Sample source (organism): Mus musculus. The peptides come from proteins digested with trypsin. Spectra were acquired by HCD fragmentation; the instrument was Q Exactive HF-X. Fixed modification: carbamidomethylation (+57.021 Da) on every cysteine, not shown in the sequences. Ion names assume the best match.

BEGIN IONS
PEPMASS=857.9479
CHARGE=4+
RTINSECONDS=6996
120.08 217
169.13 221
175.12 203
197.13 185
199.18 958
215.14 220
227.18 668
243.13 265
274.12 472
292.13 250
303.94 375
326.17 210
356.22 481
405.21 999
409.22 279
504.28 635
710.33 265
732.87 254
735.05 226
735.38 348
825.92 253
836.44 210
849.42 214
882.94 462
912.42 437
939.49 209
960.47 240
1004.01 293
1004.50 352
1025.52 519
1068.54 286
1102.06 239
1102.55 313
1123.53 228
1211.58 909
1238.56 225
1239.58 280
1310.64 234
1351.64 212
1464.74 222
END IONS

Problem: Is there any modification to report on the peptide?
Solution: No, nothing to report.

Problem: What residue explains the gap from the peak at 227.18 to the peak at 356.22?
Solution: That is a gap of 129.04, so it matches glutamate (E) (residue mass 129.04).

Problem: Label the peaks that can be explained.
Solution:
internal PV-CO	169.13
y1	175.12
internal PV	197.13
a2	199.18
internal LE-CO	215.14
b2	227.18
internal LE	243.13
internal PVE	326.17
b3	356.22
y3	409.22
y5	710.33
y11^2	732.87
y18^3	735.05
y18^3+i	735.38
y13^2	825.92
y14^2	882.94
y15^2	939.49
y7	960.47
y18^2	1102.06
y8	1123.53
y9	1238.56
y10	1351.64
y11	1464.74

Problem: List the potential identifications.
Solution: LLELLEKGENSPVEINSVLLDYHLWDYAR (confident)

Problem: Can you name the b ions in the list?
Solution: b2 and b3.

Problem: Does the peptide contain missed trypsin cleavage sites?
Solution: Uncut after K7; total 1.

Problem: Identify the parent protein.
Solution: Queuosine 5'-phosphate N-glycosylase/hydrolase (QNG1, G3X8U3), residues 291 to 319.

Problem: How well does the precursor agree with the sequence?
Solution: The calculated m/z comes out at 857.9489, for an error of -1.1 ppm.